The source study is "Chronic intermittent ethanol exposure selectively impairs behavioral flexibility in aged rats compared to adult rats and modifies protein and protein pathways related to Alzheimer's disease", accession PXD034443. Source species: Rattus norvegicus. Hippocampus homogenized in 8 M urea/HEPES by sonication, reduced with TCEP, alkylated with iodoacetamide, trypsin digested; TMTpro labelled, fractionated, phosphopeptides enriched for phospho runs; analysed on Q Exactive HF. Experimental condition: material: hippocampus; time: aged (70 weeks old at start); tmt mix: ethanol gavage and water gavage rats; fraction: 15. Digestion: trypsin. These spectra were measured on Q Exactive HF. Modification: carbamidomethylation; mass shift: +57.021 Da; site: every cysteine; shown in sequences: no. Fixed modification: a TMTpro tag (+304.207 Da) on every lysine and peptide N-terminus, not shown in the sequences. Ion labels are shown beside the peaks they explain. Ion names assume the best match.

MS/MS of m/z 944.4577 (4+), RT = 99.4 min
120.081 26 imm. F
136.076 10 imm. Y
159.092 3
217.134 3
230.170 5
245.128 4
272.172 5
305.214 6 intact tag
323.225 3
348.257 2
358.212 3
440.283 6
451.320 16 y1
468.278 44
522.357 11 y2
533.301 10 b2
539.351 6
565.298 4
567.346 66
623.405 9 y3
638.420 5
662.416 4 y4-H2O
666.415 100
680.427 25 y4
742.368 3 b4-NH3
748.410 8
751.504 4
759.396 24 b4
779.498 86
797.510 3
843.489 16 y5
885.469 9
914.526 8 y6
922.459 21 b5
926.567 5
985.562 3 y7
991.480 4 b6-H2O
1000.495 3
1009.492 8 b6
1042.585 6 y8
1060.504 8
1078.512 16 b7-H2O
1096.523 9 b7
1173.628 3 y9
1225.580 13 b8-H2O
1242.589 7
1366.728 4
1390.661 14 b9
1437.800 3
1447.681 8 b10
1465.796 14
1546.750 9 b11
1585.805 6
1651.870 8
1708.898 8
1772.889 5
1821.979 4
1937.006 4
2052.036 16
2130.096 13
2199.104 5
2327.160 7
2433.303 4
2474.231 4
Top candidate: NNPEYSSFFGVM[+15.9949]GASSAMVFSAMGAAYGTAK
Match confidence: possible, 50%
Alternative assignments: NNPEYSSFFGVMGASSAM[+15.9949]VFSAMGAAYGTAK [possible, 45%]; NNPEYSSFFGVMGASSAMVFSAM[+15.9949]GAAYGTAK [unlikely, 5%]